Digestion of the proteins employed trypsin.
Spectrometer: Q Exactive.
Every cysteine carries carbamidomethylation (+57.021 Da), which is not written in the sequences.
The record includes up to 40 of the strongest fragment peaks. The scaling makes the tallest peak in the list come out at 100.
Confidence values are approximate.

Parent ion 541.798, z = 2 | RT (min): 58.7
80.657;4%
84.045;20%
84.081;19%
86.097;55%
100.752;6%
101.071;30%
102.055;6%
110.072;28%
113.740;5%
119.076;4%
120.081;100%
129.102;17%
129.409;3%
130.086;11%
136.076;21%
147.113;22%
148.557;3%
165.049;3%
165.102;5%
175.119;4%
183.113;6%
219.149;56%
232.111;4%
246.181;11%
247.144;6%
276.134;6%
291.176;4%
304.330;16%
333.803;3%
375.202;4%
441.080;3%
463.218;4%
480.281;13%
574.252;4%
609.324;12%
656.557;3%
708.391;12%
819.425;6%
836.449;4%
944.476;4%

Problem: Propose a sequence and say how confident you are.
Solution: VFQVEYAVK (almost certain, 99%)

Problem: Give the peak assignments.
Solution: y1 +K 147.113 | y2 +V 246.181 | y4 +YA 480.281 | y5 +E 609.324 | y6 +V 708.391 | y7 +Q 836.449 | b2 +VF 247.144 | b3 +Q 375.202 | y1-H2O 129.102 | y1-NH3 130.086 | y7-NH3 819.425 | a2 219.149 | internal-FQ 276.134 | internal-VEYA 463.218 | immonium E-H2O 84.045 | immonium K-NH3 84.081 | immonium Q 101.071 | immonium E 102.055 | immonium F 120.081 | immonium Y 136.076

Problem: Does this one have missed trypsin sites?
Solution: No site was missed.